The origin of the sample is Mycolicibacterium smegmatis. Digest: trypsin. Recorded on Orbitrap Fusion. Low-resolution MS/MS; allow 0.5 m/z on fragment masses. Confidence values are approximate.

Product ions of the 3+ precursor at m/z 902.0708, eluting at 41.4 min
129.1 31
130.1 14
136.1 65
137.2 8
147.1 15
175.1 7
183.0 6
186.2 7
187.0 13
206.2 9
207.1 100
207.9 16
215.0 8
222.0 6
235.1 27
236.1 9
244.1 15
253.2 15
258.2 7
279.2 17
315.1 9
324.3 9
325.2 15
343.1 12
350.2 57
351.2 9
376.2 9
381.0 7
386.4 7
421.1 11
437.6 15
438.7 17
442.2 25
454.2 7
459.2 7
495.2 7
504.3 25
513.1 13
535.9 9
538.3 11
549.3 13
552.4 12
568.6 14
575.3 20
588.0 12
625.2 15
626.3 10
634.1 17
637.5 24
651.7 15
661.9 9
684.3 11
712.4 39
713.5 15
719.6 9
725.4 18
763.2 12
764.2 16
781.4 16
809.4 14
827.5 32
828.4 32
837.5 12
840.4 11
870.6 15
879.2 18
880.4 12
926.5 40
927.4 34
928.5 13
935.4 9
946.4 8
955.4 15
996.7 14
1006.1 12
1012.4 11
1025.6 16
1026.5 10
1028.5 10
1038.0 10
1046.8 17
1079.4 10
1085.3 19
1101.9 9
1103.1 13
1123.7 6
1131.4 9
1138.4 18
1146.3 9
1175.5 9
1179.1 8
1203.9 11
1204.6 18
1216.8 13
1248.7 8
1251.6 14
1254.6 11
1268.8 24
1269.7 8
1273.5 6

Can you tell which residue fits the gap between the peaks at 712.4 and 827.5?
Peak-to-peak difference 115.1; matches aspartate (D), residue mass 115.0.

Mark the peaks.
y1 +K at 147.1, y4 +DLE at 504.3, y5 +A at 575.3, y6 +H at 712.4, y7 +D at 827.5, y8 +V at 926.5, y9 +V at 1025.6, y11 +NE at 1268.8, b2 +AY at 235.1, b3 +D at 350.2, b4 +A at 421.1, b5 +Q at 549.3, b11^2 at 634.1, b15^2 at 840.4, y1-18 at 129.1, y2-18 at 258.2, y11-17 at 1251.6, b11-18 at 1248.7, a2 at 207.1, Imm-Y at 136.1, b3 13C at 351.2, y6 13C at 713.5, y9 13C at 1026.5, y11 13C at 1269.7

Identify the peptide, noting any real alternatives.
AYDAQTM(+15.99)HQM(+15.99)GAVNEVVDHADLEK (prob. 99%)

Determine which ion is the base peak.
The signal at m/z 207.1 is annotated a2: the first 2 residues (AY), charge 1+, minus CO.

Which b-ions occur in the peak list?
b2, b3, b4, b5, b11 and b15.

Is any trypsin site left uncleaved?
No, none.